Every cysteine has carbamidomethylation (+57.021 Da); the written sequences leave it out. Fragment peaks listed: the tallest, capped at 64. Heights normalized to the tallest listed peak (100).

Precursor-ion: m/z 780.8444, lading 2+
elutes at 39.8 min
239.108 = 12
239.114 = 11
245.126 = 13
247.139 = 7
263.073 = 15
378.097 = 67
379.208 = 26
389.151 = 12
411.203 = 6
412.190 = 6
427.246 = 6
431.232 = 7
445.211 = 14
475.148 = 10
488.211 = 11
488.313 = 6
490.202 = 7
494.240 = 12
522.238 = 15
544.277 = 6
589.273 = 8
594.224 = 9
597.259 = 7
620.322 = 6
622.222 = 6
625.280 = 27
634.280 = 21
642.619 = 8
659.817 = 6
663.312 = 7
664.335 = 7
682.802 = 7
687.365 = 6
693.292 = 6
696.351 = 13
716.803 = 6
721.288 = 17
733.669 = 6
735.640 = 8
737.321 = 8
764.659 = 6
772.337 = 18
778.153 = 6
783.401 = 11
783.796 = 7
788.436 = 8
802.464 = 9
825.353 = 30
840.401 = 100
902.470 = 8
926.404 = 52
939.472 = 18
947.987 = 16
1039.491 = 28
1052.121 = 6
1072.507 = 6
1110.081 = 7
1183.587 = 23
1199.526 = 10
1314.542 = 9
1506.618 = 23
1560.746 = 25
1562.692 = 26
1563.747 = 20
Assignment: M[Oxidation]DDPFVGSLTFCR
Confidence in the match: very high, 99%
Close rivals: none found
Molecular formula: C67H101N17O22S2
Calculated mass: 1559.6749 Da
Precursor mass error: -0.4 ppm
Intensity explained: 35%
Bonds covered: 6 of 12
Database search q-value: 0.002
Protein: Elongation factor G (fusA, B8H414)
Residues: 317-329
Organism: Caulobacter vibrioides
Specificity: one end was not made by the enzyme
Stretches of unproven order: M1-D2, G7-S8, L9-R13
Assigned peaks:
- 696.35: y5
- 840.40: y7 +GS
- 939.47: y8 +V
- 1183.59: y10 +PF
- 263.07: b2 +M[Oxidation]D
- 378.10: b3 +D
- 475.15: b4 +P
- 622.22: b5 +F
- 721.29: b6 +V
- 412.19: y7-17^2+
- 594.22: a5
- 693.29: a6
- 772.34: p-17^2+
- 522.24: int LTFC

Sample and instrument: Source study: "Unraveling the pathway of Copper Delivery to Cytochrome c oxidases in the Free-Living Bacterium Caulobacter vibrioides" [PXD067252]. The analysed material came from Caulobacter vibrioides NA1000. Recorded for this sample: strain: NA1000; material: whole cells. Proteins were proteolysed with trypsin. The mass spectrometer was timsTOF Pro.